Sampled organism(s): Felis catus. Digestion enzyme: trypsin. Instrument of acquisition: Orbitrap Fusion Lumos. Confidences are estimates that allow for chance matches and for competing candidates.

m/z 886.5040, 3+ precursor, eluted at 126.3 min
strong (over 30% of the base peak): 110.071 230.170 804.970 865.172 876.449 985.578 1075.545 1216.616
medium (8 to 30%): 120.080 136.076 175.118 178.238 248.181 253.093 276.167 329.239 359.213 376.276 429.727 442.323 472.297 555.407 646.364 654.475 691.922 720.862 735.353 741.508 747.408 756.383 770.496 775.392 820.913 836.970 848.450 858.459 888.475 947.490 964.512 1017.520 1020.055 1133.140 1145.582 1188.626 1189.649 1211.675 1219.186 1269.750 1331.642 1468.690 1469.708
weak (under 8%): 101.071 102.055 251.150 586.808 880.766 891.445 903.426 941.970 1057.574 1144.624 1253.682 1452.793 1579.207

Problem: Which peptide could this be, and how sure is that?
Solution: [+229.1629]-VLIVSEDPELPYM[+15.9949]RPPLSK[+229.1629] - 0.99

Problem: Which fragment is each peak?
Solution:
- 376.276: y1
- 770.496: y5
- 836.970: y12(2+)
- 329.239: b1
- 442.323: b2
- 555.407: b3
- 654.475: b4
- 741.508: b5
- 985.578: b7
- 1211.675: b9
- 1269.750: y9-64
- 804.970: y12-64(2+)
- 865.172: precursor-64(3+)
- 102.055: immonium E
- 136.076: immonium Y
- 230.170: cleaved tag
Probable second peptide in the scan: [+229.1629]-ELSSTEAQLHDAQELLQEETR/3 at m/z 886.11, with y1 175.118, y2 276.167, b2 472.297, b4 646.364, b5 747.408, y6 775.392, b6 876.449, y7 888.475, b7 947.490, y8 1017.520, b8 1075.545, y9 1145.582, b9 1188.626, y10 1216.616, y11 1331.642